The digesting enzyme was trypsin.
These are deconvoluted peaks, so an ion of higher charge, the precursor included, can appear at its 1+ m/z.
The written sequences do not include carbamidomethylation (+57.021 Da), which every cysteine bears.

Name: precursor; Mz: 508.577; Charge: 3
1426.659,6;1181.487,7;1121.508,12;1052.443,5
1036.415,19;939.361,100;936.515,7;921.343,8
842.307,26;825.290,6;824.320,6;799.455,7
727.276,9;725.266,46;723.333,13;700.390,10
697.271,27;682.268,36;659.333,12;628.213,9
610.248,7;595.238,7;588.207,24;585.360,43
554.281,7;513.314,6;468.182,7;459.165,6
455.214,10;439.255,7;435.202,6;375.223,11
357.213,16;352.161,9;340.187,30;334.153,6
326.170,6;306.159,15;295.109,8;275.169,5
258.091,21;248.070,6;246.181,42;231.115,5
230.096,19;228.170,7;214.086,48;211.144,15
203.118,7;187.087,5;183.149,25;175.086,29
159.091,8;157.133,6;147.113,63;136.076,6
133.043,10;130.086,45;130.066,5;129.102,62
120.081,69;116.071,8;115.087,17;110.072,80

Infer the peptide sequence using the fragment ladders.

The 3+ precursor at m/z 508.577 corresponds to a neutral mass of 1522.709 Da.

y ladder from the C-terminus, baseline water + proton = 19.018:
y1 147.113: +128.095 = K
y2 246.181: +99.068 = V
y3 375.223: +129.042 = E
y5 585.360: +210.137 = a mass that would fit L/I + P
y6 700.390: +115.030 = D
y7 799.455: +99.065 = V
y8 936.515: +137.060 = H
y ion 1426.659: +490.144 = unidentified residues
Last y ion to whole peptide (MH+): 97.06 = P

b ions, from the N-terminus, starting at a proton (1.007):
b2 258.091: +257.084 = a mass that would fit C(+57.02) + P, or E + Q
b4 459.165: +201.074 = a mass that would fit N + S
b5 588.207: +129.042 = E
b6 725.266: +137.059 = H
b8 939.361: +214.095 = a mass that would fit D + V
b9 1036.415: +97.054 = P

Joining the ladders at b 258.091 and y 1426.659: 160.03 = C(+57.02)
Joining the ladders at b 1036.415 and y 375.223: 113.09 = L/I

The steps fix PC{201.074}EHVDPLEVK, where a mass stands for residues that they leave open. Leu and Ile weigh the same, so both are written L.

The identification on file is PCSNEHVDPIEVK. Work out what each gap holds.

Gap 201.074 -> SN (201.075)
Its calculated mass is 1522.709 Da, and the precursor gives 1522.709.

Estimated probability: 99%
Matched peaks:
- Imm-H, 110.072
- y1-H2O, 129.102
- y1-NH3, 130.086
- Imm-C(cam), 133.043
- y1, 147.113
- internal-PI-CO, 183.149
- internal-PI, 211.144
- y2-H2O, 228.170
- a2, 230.096
- y2, 246.181
- internal-CS, 248.070
- b2, 258.091
- internal-DPI, 326.170
- internal-PIE, 340.187
- internal-HVD, 352.161
- y3-H2O, 357.213
- y3, 375.223
- internal-PIEV, 439.255
- internal-DPIE, 455.214
- b4, 459.165
- internal-SNEH, 468.182
- y5, 585.360
- b5, 588.207
- a6, 697.271
- y6, 700.390
- b6, 725.266
- y7, 799.455
- b8-H2O, 921.343
- y8, 936.515
- b8, 939.361
- b9, 1036.415
- y12, 1426.659